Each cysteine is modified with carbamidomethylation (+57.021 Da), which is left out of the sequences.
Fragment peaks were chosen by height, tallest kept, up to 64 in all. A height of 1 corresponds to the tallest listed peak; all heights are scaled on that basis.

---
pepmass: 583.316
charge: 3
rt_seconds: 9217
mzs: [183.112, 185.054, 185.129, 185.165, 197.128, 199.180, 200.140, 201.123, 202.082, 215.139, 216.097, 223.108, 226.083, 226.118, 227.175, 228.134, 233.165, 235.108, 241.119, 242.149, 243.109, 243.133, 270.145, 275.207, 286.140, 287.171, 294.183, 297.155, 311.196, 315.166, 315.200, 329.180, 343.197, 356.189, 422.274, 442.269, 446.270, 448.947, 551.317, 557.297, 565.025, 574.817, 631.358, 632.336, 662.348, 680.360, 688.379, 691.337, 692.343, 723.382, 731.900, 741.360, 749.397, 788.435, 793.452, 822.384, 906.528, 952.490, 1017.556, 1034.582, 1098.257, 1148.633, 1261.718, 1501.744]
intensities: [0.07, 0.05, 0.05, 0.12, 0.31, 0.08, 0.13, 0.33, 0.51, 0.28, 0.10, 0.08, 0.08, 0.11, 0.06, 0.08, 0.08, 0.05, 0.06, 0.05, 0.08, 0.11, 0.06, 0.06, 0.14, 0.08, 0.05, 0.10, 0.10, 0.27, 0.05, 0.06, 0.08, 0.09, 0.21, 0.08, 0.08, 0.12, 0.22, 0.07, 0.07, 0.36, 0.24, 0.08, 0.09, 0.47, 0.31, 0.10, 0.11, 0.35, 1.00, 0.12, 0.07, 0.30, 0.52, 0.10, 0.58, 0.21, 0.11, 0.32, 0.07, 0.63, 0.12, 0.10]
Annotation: 275.207 y2 +KK | 422.274 y3 +F | 551.317 y4 +E | 680.360 y5 +E | 793.452 y6 +I | 906.528 y7 +L | 1034.582 y8 +Q | 1148.633 y9 +N | 574.817 y9++ | 1261.718 y10 +L | 631.358 y10++ | 688.379 y11++ +N | 731.900 y12++ +S | 788.435 y13++ +I | 286.140 b2 +[Carbamyl]-EI | 662.348 y5-H2O | 1017.556 y8-NH3 | 723.382 y12-NH3++ | 183.112 IS-H2O internal | 199.180 LI-CO internal | 200.140 NL-CO internal | 201.123 IS internal | 202.082 SN internal | 215.139 IE-CO internal | 227.175 LI internal | 228.134 NL internal | 242.149 QL internal | 243.109 NQ internal | 243.133 IE internal | 297.155 ISN-H2O internal | 315.166 ISN internal
Possible identities:
  [Carbamyl]-EISNLNQLIEEFKK, 0.99
Elemental formula: C77H126N20O26; Matched intensity: 73%; Bond coverage: 12 of 13; Observed mass: 1746.926 Da; Order taken from the database: none

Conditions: This one is from Homo sapiens. The sample: run type: fraction series; material: cell lysate tryptic digest; method: 2D SCX-RP UHPLC-MS/MS, long gradients; fraction: SCX 20 mM salt step. Digestion: trypsin. Fragmentation method: HCD.